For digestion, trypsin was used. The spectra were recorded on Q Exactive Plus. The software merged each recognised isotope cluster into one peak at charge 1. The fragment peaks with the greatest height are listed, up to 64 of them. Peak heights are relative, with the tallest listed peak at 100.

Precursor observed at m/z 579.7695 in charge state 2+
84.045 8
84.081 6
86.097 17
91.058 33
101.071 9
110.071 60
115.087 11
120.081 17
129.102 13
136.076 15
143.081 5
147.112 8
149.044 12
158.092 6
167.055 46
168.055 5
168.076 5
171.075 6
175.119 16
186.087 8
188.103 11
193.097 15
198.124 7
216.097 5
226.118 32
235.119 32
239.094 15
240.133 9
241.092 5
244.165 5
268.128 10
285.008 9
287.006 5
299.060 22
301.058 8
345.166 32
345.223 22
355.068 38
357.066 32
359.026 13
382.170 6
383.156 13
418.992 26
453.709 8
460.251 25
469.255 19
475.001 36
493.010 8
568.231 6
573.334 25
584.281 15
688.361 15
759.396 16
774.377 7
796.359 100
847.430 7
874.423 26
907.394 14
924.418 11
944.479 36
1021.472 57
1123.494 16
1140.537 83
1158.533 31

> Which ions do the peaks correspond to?
175.119: y1, 469.255: y3, 584.281: y4, 796.359: y6, 924.418: y7, 1021.472: y8, 235.119: b2, 158.092: y1-NH3, 907.394: y7-NH3, 453.709: y7-H2O^2, 345.166: b3-H2O, 1158.533: precursor, 84.045: imm Q-NH3, 101.071: imm Q, 110.071: imm H, 120.081: imm F

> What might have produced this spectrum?
HPQPDDFFR
Estimated probability: 0.99

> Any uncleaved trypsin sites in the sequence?
No missed cleavages.

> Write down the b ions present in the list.
b2.

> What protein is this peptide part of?
Peptidase M1 membrane alanine aminopeptidase domain-containing protein (SAMN05444388_104142, A0A1M5MDU4), residues 540 to 548 (shared; other genes: 1).

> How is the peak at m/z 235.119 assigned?
That peak, m/z 235.119, is b2: the first 2 residues (HP), charge 1+.